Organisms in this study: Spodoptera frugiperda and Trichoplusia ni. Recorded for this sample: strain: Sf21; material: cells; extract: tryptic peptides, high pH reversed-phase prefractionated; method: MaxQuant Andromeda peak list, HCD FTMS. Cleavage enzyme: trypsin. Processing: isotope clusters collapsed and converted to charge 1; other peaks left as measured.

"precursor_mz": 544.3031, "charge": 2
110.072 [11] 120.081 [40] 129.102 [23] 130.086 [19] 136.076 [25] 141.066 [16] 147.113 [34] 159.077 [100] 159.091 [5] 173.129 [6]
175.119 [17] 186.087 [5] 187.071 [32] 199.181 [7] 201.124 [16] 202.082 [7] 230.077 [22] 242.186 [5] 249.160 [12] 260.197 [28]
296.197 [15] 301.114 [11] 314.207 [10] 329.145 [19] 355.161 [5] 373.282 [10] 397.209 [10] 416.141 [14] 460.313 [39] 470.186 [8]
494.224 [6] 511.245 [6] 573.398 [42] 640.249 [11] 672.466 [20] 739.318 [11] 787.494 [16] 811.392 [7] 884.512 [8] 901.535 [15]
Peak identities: 147.113 y1 +K, 260.197 y2 +L, 373.282 y3 +L, 460.313 y4 +S, 573.398 y5 +I, 672.466 y6 +V, 787.494 y7 +D, 901.535 y8 +N, 187.071 b2 +DA, 301.114 b3 +N, 416.141 b4 +D, 129.102 y1-H2O, 130.086 y1-NH3, 242.186 y2-H2O, 884.512 y8-NH3, 159.077 a2, 173.129 internal IS-CO, 186.087 internal AN, 201.124 internal IS, 202.082 internal ND-CO, 230.077 internal ND, 296.197 internal ISL-H2O, 314.207 internal ISL, 329.145 internal NDV
Peptide call: DANDVISLLK (99%)
Modifications: none; Share of listed intensity explained: 72%; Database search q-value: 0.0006; Measured neutral mass: 1086.592 Da; Order not shown by the fragments: D1-A2